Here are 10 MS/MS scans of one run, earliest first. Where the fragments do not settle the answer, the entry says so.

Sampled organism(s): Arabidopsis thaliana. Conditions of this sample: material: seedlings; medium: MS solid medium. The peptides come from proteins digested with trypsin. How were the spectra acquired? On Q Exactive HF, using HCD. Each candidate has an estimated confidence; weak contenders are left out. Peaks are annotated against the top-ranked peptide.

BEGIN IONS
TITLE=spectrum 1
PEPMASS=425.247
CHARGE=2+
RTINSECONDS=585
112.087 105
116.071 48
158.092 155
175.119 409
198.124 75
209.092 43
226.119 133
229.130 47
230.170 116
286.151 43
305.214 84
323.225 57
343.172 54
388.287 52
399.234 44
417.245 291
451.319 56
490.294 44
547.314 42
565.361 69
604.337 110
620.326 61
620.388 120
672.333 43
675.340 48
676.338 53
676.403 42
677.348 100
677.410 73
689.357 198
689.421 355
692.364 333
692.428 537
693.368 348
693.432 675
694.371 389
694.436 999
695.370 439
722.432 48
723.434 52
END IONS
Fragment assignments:
y1	175.119
b3	490.294
b4	547.314
b5	604.337
y1-NH3	158.092
y2-NH3	229.130
y3-NH3	286.151
y4-NH3	343.172
imm R-NH3	112.087
tag ion	305.214
Peptide matches: {"(+304.21)-GGAGGAR": 0.90}
PTMs: a TMTpro tag on the N-terminus
Molecular formula: C28[13C]7H61N11[15N]2O11
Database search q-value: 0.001
Taxon: Arabidopsis thaliana

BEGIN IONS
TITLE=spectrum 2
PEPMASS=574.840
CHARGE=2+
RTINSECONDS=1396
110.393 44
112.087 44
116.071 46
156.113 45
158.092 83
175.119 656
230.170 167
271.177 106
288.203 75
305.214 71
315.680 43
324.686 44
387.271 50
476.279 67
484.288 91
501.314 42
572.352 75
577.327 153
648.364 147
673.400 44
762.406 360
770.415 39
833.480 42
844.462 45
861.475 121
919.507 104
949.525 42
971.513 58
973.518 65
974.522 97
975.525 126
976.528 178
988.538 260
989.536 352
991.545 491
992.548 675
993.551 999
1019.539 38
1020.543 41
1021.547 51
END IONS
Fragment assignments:
y1	175.119
y2	288.203
y3	387.271
y4	501.314
y5	572.352
y6	673.400
b2	476.279
b3	577.327
b4	648.364
b5	762.406
b6	861.475
y1-NH3	158.092
y2-NH3	271.177
y4-NH3	484.288
y7-NH3	770.415
a6	833.480
imm R-NH3	112.087
tag ion	305.214
Peptide matches: {"(+304.21)-GNTANVIR": 0.99}
PTMs: a TMTpro tag on the N-terminus
Molecular formula: C42[13C]7H86N14[15N]2O15
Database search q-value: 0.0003

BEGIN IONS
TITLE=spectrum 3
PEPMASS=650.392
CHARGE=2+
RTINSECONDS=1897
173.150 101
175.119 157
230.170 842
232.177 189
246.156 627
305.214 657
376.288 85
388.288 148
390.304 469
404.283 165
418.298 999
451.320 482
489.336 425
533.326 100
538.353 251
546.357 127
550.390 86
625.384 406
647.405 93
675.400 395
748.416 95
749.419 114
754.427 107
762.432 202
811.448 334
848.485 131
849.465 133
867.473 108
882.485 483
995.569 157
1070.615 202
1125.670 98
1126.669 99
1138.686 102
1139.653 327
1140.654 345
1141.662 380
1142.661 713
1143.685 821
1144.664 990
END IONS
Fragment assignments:
y1	451.320
y2	538.353
y3	625.384
y4	754.427
y5	811.448
y6	882.485
b1	418.298
b2	489.336
b3	546.357
b4	675.400
b5	762.432
b6	849.465
a1	390.304
a4	647.405
tag ion	305.214
Peptide matches: {"(+304.21)-LAGESSK(+304.21)": 0.50, "(+304.21)-IAGESSK(+304.21)": 0.50}
I/L variants: identical fragment masses.

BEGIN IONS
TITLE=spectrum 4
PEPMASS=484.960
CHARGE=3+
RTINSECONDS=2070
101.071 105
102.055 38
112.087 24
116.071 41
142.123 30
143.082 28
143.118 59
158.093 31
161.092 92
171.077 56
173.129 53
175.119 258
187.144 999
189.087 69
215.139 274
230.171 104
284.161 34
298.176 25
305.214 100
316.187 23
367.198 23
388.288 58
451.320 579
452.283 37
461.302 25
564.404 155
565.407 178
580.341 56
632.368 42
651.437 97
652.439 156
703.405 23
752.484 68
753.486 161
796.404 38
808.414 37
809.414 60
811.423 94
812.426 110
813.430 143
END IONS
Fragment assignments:
y1	451.320
b2	461.302
b4	632.368
b5	703.405
imm E	102.055
tag ion	305.214
Peptide matches: {"(+304.21)-VGNGAEAVK(+304.21)": 0.90}
PTMs: a TMTpro tag on the N-terminus and a TMTpro tag on K9
Molecular formula: C51[13C]14H111N13[15N]4O19
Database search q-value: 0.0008

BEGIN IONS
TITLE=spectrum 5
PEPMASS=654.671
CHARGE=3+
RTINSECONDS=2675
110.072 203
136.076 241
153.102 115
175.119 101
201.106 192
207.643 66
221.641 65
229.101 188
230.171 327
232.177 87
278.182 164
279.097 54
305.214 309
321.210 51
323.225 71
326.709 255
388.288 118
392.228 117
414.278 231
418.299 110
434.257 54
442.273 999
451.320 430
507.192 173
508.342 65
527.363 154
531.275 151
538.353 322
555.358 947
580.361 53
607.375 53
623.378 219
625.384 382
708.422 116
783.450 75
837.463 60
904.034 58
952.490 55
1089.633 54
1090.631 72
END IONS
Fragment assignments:
y1	451.320
y2	538.353
y3	625.384
b1	442.273
b1²⁺	221.641
b2	555.358
b2²⁺	278.182
b3²⁺	326.709
b4	783.450
b4²⁺	392.228
b6²⁺	531.275
y3-H2O	607.375
y4-CH4SO	708.422
y5-CH4SO	837.463
y6-CH4SO	952.490
a1	414.278
a2	527.363
int PM-CO	201.106
int PM	229.101
int YD	279.097
int PMYD	507.192
imm H	110.072
imm Y	136.076
tag ion	305.214
Peptide matches: {"(+304.21)-HLPMYDEM(+15.99)SSK(+304.21)": 0.99}
PTMs: a TMTpro tag on the N-terminus, oxidation on M8 and a TMTpro tag on K11
Molecular formula: C73[13C]14H138N16[15N]4O26S2
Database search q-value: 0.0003

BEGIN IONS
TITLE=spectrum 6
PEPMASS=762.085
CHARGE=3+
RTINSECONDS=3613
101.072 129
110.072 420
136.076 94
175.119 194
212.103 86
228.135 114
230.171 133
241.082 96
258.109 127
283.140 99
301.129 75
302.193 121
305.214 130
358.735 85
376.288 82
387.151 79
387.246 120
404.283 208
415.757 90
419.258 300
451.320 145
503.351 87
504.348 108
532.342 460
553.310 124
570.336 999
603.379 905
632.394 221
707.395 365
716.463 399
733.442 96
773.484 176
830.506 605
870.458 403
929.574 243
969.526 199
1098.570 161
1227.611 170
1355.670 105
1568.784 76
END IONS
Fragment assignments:
y1	175.119
y5	570.336
y6	707.395
y7	870.458
y8	969.526
y9	1098.570
y10	1227.611
y11	1355.670
y14	1568.784
b1	419.258
b2	532.342
b3	603.379
b4	716.463
b5	773.484
b6	830.506
b7	929.574
y5-NH3	553.310
a2	504.348
int PN	212.103
int VQ	228.135
int QE	258.109
int PNA	283.140
int YH	301.129
int QEE	387.151
imm Q	101.072
imm H	110.072
imm Y	136.076
tag ion	305.214
Peptide matches: {"(+304.21)-NIAIGGVQEEVYHPNALR": 0.99}
PTMs: a TMTpro tag on the N-terminus
Molecular formula: C95[13C]7H163N27[15N]2O30
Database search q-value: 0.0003
Taxon: Arabidopsis thaliana

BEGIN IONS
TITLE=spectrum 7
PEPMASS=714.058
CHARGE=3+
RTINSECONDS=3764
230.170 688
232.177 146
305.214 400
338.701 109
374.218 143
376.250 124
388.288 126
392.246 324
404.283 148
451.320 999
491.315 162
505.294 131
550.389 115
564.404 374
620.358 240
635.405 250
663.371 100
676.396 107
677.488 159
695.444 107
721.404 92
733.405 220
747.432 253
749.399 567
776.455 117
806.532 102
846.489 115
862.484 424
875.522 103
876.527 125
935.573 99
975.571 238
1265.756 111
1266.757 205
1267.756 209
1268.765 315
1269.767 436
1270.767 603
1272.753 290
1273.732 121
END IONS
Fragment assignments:
y1	451.320
y3	635.405
b1	376.250
b5	676.396
b6	747.432
y4-NH3²⁺	374.218
tag ion	305.214
Peptide matches: {"(+304.21)-AASAAALAAENMEPSK(+304.21)": 0.90}
PTMs: a TMTpro tag on the N-terminus and a TMTpro tag on K16
Molecular formula: C79[13C]14H156N20[15N]4O30S
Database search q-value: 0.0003

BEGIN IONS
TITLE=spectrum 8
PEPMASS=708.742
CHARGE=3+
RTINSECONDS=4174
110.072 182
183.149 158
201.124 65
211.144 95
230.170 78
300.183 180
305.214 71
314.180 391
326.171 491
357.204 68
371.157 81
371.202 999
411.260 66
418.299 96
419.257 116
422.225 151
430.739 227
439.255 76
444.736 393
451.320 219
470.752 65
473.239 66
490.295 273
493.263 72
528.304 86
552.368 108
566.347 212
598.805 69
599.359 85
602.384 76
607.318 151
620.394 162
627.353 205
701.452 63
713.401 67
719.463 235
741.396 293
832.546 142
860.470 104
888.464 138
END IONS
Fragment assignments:
y1	451.320
y2	566.347
b1	418.299
b3	620.394
b4	719.463
b5	832.546
b3-H2O	602.384
b4-H2O	701.452
tag ion	305.214
Peptide matches: {"(+304.21)-ITTVIPGTDENIDK(+304.21)": 0.90}
PTMs: a TMTpro tag on the N-terminus and a TMTpro tag on K14
Molecular formula: C81[13C]14H160N18[15N]4O31
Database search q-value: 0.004

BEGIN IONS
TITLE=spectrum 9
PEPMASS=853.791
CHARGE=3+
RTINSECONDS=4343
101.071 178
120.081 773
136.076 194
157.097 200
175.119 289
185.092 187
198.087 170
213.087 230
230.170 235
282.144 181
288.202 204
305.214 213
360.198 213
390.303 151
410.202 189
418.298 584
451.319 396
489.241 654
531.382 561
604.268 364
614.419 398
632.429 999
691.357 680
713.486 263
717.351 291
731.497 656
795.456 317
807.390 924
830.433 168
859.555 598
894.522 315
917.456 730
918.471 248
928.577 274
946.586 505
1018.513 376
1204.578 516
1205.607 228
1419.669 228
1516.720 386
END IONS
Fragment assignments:
y1	175.119
y3	360.198
y4	489.241
y5	604.268
y6	717.351
y7	830.433
y9	1018.513
y11	1204.578
y13	1419.669
y14	1516.720
y15²⁺	807.390
b1	418.298
b2	531.382
b3	632.429
b4	731.497
b5	859.555
b6	946.586
b3-H2O	614.419
b4-H2O	713.486
b6-H2O	928.577
a1	390.303
int SP-CO	157.097
int SP	185.092
int SPP	282.144
int QSPP	410.202
imm Q	101.071
tag ion	305.214
Peptide matches: {"(+304.21)-LLTVQSPPSQGETSLIDEANR": 0.99}
PTMs: a TMTpro tag on the N-terminus
Molecular formula: C103[13C]7H184N28[15N]2O39
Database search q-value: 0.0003

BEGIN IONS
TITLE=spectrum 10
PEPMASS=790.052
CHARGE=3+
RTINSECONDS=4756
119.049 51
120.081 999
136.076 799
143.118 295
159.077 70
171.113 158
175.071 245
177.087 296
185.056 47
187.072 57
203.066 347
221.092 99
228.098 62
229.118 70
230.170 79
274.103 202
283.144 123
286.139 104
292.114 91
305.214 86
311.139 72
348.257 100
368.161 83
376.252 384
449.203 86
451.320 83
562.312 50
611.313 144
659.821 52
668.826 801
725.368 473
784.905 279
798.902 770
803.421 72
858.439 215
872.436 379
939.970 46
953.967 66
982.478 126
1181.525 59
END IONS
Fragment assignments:
y2	177.087
y3	292.114
b1	376.252
b5	803.421
b8²⁺	611.313
b9²⁺	668.826
b10²⁺	725.368
b11²⁺	798.902
b12²⁺	872.436
b13²⁺	953.967
b14²⁺	982.478
y2-H2O	159.077
y3-H2O	274.103
b9-H2O²⁺	659.821
a1	348.257
int GI-CO	143.118
int GI	171.113
int DS-CO	175.071
int DS-H2O	185.056
int DS	203.066
int YG	221.092
int DL	229.118
int FY-CO	283.144
int GID	286.139
int FY	311.139
int FYG	368.161
int YGID	449.203
imm F	120.081
imm Y	136.076
tag ion	305.214
Peptide matches: {"(+304.21)-APTNDRFDDLFFYGIDSA": 0.99}
PTMs: a TMTpro tag on the N-terminus
Molecular formula: C102[13C]7H155N23[15N]2O34
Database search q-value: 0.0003